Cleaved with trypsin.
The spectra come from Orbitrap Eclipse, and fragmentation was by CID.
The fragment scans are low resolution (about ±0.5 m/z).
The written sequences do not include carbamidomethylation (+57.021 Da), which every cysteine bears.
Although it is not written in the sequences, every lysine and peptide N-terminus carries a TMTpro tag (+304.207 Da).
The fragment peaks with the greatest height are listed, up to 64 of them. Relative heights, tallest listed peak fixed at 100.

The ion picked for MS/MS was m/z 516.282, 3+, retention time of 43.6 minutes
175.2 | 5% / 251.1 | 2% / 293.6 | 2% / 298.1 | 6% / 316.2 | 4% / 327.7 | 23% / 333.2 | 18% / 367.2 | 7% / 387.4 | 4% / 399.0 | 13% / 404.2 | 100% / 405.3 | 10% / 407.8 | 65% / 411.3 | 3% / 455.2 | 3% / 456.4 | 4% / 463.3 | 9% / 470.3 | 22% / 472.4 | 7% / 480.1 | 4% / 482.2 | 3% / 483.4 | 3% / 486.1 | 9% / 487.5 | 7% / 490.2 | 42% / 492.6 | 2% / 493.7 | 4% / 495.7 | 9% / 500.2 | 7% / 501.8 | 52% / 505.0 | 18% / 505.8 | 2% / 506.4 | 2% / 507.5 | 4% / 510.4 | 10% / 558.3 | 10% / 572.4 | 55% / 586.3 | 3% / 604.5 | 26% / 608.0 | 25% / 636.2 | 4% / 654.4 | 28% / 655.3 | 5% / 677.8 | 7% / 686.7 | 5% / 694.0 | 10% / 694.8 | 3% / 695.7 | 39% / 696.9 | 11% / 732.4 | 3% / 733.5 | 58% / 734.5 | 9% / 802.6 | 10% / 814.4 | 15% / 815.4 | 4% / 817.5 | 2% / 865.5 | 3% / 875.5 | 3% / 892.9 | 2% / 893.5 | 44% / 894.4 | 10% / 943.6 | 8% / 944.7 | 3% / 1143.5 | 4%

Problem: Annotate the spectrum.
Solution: 175.2: y1; 333.2: y3; 404.2: y4; 654.4: y6; 327.7: y6(2+); 814.4: y7; 407.8: y7(2+); 943.6: y8; 472.4: y8(2+); 1143.5: y10; 604.5: b3; 733.5: b4; 893.5: b5; 608.0: b8(2+); 316.2: y3-NH3; 463.3: y8-H2O(2+); 586.3: b3-H2O; 875.5: b5-H2O; 677.8: b10-H2O(2+); 572.4: y10(2+) or b7(2+); 510.4: p-H2O(3+); 405.3: y4 M+1; 655.3: y6 M+1; 734.5: b4 M+1; 815.4: y7 M+1; 894.4: b5 M+1; 944.7: y8 M+1

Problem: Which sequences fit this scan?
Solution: VTVECHIAGTR [99%]

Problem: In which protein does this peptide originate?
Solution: Sodium/potassium-transporting ATPase subunit beta-3 (Atp1b3, P97370), residues 245 to 255.

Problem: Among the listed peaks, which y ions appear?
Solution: y1, y3, y4, y6, y7, y8 and y10.

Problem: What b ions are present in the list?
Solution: b3, b4, b5 and b8.